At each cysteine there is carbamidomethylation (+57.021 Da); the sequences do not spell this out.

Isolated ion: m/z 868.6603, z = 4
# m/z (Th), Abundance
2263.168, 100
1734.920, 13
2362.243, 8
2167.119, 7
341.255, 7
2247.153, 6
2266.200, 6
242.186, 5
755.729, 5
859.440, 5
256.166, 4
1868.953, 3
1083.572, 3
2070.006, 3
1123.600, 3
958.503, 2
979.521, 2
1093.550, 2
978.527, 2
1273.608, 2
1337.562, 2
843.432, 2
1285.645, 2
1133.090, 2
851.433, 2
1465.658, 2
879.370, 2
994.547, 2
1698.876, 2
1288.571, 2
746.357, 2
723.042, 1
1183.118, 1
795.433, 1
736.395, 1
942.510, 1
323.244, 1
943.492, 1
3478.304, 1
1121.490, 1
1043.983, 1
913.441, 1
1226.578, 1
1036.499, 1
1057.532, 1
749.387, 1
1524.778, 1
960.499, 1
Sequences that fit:
#1 KIMDQGGLVSDEIM[Oxidation]VNM[Oxidation]IKSELENNQECSK, 35%
#2 KIM[Oxidation]DQGGLVSDEIM[Oxidation]VNMIKSELENNQECSK, 30%
#3 KIM[Oxidation]DQGGLVSDEIMVNM[Oxidation]IKSELENNQECSK, 25%
The peaks do not settle the modification site.
Protein match: Adenylate kinase (ADK1, Q5A4Q1)
Taxon: Candida albicans
Identified fragments for the first candidate:
b(2) 242.186
b(8) 843.432
y(7) 879.370
b(9) 942.510
y(9) 1121.490
b(12) 1273.608
y(11) 1337.562
y(12) 1465.658
Probable co-eluting peptide: LKVPPSIAQFSQTLDKNTAAQAFK, charge 3, m/z 868.48; its peaks: b(3) 341.255, y(7) 736.395, y(17) 1868.953, y(21) 2263.168, y(22) 2362.243

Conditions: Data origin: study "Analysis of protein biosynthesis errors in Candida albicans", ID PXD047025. Sample: Candida albicans. Cleavage enzyme: trypsin. The spectra were recorded on Q Exactive.